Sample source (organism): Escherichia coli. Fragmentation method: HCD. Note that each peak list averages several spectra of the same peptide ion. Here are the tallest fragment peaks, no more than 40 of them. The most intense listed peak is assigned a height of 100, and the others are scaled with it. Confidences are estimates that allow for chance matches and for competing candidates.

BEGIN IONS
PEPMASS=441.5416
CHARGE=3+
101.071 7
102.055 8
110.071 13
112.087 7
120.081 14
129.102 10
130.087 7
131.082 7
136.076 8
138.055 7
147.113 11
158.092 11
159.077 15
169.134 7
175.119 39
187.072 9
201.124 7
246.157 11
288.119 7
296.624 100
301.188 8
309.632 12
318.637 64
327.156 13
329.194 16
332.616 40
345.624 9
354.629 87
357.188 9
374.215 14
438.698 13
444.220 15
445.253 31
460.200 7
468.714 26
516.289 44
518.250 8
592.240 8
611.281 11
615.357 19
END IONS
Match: TGEVPADVAAQAR and a potassium ion in place of a proton (+37.956 Da), position not fixed by the fragments
Assignment confidence: firm, 99%
From protein: 2-iminobutanoate/2-iminopropanoate deaminase (ridA, P0AF93)
Protein's organism: Escherichia coli
Marked peaks: 101.071 (Imm-Q), 102.055 (Imm-E), 112.087 (Imm-R-17), 131.082 (a2), 158.092 (y1-17), 159.077 (b2), 175.119 (y1), 246.157 (y2), 288.119 (b3), 357.188 (y3-17), 374.215 (y3), 445.253 (y4), 468.714 (y9^2), 516.289 (y5), 518.250 (y10^2), 611.281 (y12^2), 615.357 (y6)